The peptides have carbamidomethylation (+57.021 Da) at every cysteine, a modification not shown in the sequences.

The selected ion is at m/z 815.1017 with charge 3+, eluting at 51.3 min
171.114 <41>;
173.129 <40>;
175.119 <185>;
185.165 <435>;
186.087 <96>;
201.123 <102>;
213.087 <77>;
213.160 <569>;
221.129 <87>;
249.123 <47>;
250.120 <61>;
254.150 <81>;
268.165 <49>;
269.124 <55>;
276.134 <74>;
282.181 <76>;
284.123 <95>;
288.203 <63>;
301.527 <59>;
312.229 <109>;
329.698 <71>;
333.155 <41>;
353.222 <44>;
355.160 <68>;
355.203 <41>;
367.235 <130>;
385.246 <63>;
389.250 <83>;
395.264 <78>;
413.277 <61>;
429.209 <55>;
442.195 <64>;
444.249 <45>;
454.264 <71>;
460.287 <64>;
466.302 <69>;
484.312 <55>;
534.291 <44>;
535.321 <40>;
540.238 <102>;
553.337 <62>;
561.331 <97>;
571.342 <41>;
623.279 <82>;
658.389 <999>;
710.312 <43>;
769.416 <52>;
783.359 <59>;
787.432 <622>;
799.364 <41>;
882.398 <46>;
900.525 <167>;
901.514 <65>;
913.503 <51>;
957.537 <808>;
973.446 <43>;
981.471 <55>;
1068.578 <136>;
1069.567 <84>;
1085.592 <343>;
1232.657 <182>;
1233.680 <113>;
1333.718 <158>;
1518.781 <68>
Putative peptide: IVVTASPDAAGQTFQGIEPTATIR
Confidence: 85%
Alternatives: IVVTASPDAAGQTFQGIEPTATLR 15%
The I/L forms fit the peaks equally well.
Modified residues: none
Calculated mass: 2442.2755 Da
Bonds covered: 18 of 23
Order not fixed by the main ion series: I1-V2, P7-A10, G11-Q12
Fragment annotation (first sequence):
* 658.389 = y6
* 957.537 = y9
* 787.432 = y7
* 213.160 = b2
* 185.165 = a2
* 1085.592 = y10
* 175.119 = y1
* 1232.657 = y11
* 900.525 = y8
* 1333.718 = y12
* 1068.578 = y10-NH3
* 312.229 = b3
* 201.123 = int(VT)
* 540.238 = int(PDAAGQ)
* 561.331 = y5
* 186.087 = int(GQ)
* 284.123 = int(PDA)
* 221.129 = int(TF-CO)
* 389.250 = y3
* 395.264 = b4-H2O
* 213.087 = int(PD)
* 276.134 = int(FQ)
* 329.698 = y6++
* 466.302 = b5-H2O
* 355.160 = int(PDAA)
* 1518.781 = y14
* 460.287 = y4
* 288.203 = y2
* 553.337 = b6-H2O
* 413.277 = b4
* 484.312 = b5
* 769.416 = y7-H2O
* 249.123 = int(TF)
* 534.291 = y10-H2O++
* 333.155 = int(FQG)
* 571.342 = b6
* 171.114 = int(GI)
* 173.129 = int(VT-CO)

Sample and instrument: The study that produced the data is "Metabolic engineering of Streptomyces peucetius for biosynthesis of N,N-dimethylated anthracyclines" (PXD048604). organism=Streptomyces peucetius subsp. caesius. Proteolytic enzyme: trypsin. Fragmentation: HCD; instrument: Q Exactive HF.